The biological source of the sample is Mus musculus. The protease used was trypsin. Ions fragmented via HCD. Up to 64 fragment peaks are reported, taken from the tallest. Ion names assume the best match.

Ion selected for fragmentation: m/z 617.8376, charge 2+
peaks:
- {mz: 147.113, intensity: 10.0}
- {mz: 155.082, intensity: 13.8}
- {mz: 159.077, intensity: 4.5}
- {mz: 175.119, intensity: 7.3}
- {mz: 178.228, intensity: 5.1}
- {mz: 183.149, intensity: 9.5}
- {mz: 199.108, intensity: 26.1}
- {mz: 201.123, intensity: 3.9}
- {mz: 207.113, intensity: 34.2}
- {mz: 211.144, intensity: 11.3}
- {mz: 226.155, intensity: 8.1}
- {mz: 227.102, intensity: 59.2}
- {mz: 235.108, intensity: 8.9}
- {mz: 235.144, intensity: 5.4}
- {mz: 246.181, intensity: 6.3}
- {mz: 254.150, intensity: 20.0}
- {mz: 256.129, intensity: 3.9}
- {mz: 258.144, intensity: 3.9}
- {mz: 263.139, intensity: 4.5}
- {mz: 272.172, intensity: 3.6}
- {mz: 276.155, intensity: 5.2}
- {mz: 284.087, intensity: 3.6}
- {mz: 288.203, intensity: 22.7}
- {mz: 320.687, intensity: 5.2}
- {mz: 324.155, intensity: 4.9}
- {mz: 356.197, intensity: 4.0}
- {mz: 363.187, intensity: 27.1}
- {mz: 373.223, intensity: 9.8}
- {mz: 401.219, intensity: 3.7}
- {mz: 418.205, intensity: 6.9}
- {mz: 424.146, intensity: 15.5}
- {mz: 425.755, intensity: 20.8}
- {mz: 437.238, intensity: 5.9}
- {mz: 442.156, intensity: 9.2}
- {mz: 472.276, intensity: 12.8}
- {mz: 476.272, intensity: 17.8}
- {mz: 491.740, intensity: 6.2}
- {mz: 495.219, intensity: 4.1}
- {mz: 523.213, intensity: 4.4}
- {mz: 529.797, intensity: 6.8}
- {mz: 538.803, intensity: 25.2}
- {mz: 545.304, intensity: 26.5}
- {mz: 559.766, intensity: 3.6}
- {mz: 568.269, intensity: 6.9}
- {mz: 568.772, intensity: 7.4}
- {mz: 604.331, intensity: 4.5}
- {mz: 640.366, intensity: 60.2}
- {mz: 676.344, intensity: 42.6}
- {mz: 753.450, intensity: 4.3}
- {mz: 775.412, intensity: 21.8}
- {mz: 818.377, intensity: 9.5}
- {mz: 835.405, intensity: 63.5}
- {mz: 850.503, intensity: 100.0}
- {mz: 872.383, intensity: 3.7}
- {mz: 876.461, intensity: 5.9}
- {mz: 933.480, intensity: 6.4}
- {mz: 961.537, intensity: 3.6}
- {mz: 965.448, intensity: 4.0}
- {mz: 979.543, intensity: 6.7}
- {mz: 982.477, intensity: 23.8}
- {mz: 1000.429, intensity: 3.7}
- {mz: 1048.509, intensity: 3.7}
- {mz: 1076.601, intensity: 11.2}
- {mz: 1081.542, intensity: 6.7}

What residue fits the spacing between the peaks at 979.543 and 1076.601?
The peaks are 97.058 apart, matching proline (P) with residue mass 97.053.

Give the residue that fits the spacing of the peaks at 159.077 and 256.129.
The observed gap, 97.052, agrees with the residue mass of proline (P), 97.053.

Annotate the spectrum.
147.113 = y1 +K | 246.181 = y2 +V | 472.276 = y4 +PE | 640.366 = y6 +PA | 320.687 = y6(2+) | 753.450 = y7 +L | 850.503 = y8 +P | 425.755 = y8(2+) | 979.543 = y9 +E | 1076.601 = y10 +P | 538.803 = y10(2+) | 159.077 = b2 +SA | 256.129 = b3 +P | 961.537 = y9-18 | 529.797 = y10-18(2+) | 324.155 = int PEP | 437.238 = int PEPL

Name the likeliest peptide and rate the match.
SAPEPLPAPEVK
Assignment confidence: 0.99
Next best: n/a